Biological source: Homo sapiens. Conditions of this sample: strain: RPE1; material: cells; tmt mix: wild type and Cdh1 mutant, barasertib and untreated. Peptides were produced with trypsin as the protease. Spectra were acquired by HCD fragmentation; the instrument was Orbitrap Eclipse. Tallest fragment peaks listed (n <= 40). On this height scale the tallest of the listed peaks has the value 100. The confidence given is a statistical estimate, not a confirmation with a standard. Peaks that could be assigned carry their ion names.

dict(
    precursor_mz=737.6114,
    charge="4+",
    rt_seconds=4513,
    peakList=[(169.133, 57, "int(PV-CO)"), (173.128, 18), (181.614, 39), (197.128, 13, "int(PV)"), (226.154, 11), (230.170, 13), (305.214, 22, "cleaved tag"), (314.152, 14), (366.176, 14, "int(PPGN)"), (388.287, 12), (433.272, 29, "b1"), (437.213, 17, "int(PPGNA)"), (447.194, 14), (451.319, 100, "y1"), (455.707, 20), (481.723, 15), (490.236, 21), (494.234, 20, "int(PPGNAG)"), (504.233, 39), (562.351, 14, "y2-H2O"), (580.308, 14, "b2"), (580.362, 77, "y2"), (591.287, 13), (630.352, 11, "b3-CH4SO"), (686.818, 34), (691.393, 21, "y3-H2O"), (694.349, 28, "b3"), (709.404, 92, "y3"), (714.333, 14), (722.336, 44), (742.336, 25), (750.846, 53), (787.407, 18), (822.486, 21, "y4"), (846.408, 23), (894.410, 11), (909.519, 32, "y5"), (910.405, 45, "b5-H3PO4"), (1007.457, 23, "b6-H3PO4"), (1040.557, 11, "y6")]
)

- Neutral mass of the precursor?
  It comes to 2946.416 Da, via (m/z − 1.00728) × 4.

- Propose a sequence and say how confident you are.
  - (+304.21)-QM(+15.99)NM(+15.99)S(+79.97)PPPGNAGPVIMSIEEK(+304.21) (0.99)

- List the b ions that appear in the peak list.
  b1, b2 and b3.

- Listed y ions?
  y1, y2, y3, y4, y5 and y6.

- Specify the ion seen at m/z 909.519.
  Assignment for m/z 909.519: y5, i.e. the last 5 residues (SIEEK), charge 1+.

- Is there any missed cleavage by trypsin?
  There are none.